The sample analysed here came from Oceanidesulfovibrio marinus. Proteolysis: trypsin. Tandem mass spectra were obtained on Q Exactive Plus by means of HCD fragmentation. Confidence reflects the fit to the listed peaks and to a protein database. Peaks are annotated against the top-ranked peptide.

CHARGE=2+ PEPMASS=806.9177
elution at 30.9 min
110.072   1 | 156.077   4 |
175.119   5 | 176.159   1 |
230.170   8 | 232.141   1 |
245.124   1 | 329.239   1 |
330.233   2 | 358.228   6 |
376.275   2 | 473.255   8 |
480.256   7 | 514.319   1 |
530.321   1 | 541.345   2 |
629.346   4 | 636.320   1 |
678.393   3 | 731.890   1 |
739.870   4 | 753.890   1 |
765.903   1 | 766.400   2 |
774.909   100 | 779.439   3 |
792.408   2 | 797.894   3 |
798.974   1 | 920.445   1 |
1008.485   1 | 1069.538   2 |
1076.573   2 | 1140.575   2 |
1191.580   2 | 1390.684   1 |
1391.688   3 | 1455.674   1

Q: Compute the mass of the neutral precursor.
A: Taking the proton mass 1.00728 off the m/z and then multiplying by 2 gives 1611.821 Da.

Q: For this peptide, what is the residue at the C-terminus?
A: Arginine, written R.

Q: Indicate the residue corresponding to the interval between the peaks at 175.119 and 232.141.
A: The gap amounts to 57.022; the matching residue is glycine (G) at residue mass 57.021.

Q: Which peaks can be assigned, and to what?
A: 175.119 -> y1 +R; 232.141 -> y2 +G; 1140.575 -> y10; 358.228 -> b1 +[TMT6plex]-Q; 473.255 -> b2 +N[Deamidated]; 636.320 -> b3 +Y; 792.408 -> b5 +GV; 1008.485 -> b7 +SE; 541.345 -> y5-CH4SO; 480.256 -> y9-H2O²⁺; 1076.573 -> y10-CH4SO; 330.233 -> a1; 230.170 -> cleaved tag

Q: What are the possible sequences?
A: [TMT6plex]-QN[Deamidated]YGVSEM[Oxidation]LIGR
Certainty: confident, 98%